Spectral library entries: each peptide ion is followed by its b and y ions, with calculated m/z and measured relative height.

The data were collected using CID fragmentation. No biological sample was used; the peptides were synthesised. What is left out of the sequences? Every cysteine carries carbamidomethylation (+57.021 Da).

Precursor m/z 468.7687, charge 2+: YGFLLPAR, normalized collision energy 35
175.12[1] y1
221.09[13] b2
228.65[1] y4++
246.16[1] y2
285.19[1] y5++
343.21[97] y3
358.73[28] y6++
368.16[59] b3
387.24[1] y7++
456.29[100] y4
481.24[26] b4
569.38[75] y5
594.33[58] b5
691.38[1] b6
716.45[24] y6
762.42[1] b7
773.47[10] y7

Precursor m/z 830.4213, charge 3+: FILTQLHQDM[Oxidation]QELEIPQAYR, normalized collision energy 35
261.16[1] b2
269.14[1] y4++
317.67[2] y5++
338.18[2] y2
374.21[2] y6++
374.24[2] b3
409.22[3] y3
427.25[1] b7++
438.73[1] y7++
475.29[1] b4
491.28[1] b8++
495.27[1] y8++
537.28[2] y4
603.35[1] b5
622.31[1] b10++
623.82[2] y10++
634.33[100] y5
686.34[4] b11++
697.34[2] y11++
716.43[3] b6
747.41[25] y6
750.86[41] b12++
807.40[37] b13++
818.89[3] y13++
853.49[1] b7
871.92[80] b14++
876.46[31] y7
887.41[2] y14++
928.47[56] b15++
943.96[2] y15++
976.99[1] b16++
981.55[2] b8
989.54[15] y8
1007.99[1] y16++
1058.51[3] y17++
1076.54[7] b18++
1096.58[2] b9
1115.05[4] y18++
1118.58[3] y9
1158.07[6] b19++
1171.59[1] y19++
1243.61[2] b10
1246.64[1] y10
1371.67[1] b11
1393.68[1] y11
1500.72[1] b12
1613.80[1] b13
1742.84[1] b14
1855.93[1] b15

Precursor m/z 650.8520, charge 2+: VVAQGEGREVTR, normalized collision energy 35
199.14[27] b2
270.18[15] b3
276.17[21] y2
359.20[91] y6++
375.24[92] y3
398.24[7] b4
399.22[3] b8++
423.73[9] y7++
452.24[25] y8++
455.26[6] b5
463.74[5] b9++
504.28[71] y4
513.27[11] b10++
516.27[33] y9++
551.78[75] y10++
563.80[3] b11++
584.30[19] b6
601.32[20] y11++
660.38[2] y5
717.40[87] y6
797.43[37] b8
846.44[4] y7
903.46[19] y8
926.47[100] b9
1025.54[46] b10
1031.52[5] y9
1102.56[13] y10
1126.59[93] b11
1201.63[1] y11

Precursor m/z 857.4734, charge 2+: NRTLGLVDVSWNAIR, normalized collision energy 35
271.15[3] b2
288.20[1] y2
359.24[1] y3
372.20[2] b3
423.24[1] y7++
435.25[1] b8++
473.28[2] y4
485.28[2] b4
528.30[1] b10++
530.28[1] y9++
542.30[2] b5
586.82[1] y10++
615.34[1] y11++
621.34[3] b11++
655.39[5] b6
659.36[5] y5
678.36[1] b12++
713.88[6] b13++
722.40[2] y13++
746.39[10] y6
754.46[10] b7
770.42[2] b14++
800.45[5] y14++
845.46[100] y7
869.48[88] b8
960.49[17] y8
968.55[8] b9
1055.58[5] b10
1059.56[13] y9
1172.64[5] y10
1229.66[15] y11
1241.66[4] b11
1342.75[7] y12
1355.71[3] b12
1426.74[5] b13
1443.80[14] y13
1539.83[10] b14

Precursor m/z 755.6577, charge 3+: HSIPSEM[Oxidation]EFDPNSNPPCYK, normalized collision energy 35
218.12[1] b4++
225.10[3] b2
235.61[3] y3++
284.13[1] y4++
310.18[3] y2
326.16[2] b6++
332.66[8] y5++
338.18[9] b3
389.68[3] y6++
399.68[3] b7++
433.20[2] y7++
435.24[2] b4
464.20[11] b8++
470.21[3] y3
490.22[2] y8++
522.27[3] b5
537.73[10] b9++
538.75[46] y9++
567.26[31] y4
595.25[10] b10++
596.26[8] y10++
643.77[7] b11++
651.31[15] b6
664.31[100] y5
669.79[16] y11++
700.79[12] b12++
734.31[15] y12++
744.31[41] b13++
778.36[12] y6
798.35[4] b7
801.33[85] b14++
807.83[5] y13++
849.86[7] b15++
865.39[11] y7
872.35[3] y14++
898.38[3] b16++
927.39[13] b8
964.40[16] y16++
978.40[10] b17++
979.43[5] y8
1020.94[1] y17++
1059.93[14] b18++
1064.45[3] y18++
1074.46[14] b9
1076.48[19] y9
1189.48[30] b10
1191.51[10] y10
1338.58[1] y11
1400.58[1] b12
1487.61[1] b13
1601.65[2] b14

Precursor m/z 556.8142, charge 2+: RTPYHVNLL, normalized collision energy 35
245.19[2] y2
258.16[1] b2
298.18[1] y5++
328.17[10] b5++
355.21[1] b3
359.23[2] y3
377.70[8] b6++
428.24[1] y7++
434.72[100] b7++
458.30[1] y4
478.76[1] y8++
491.27[91] b8++
518.27[7] b4
595.36[4] y5
655.33[12] b5
754.40[19] b6
758.42[1] y6
855.47[2] y7
868.44[3] b7
956.52[1] y8
981.53[1] b8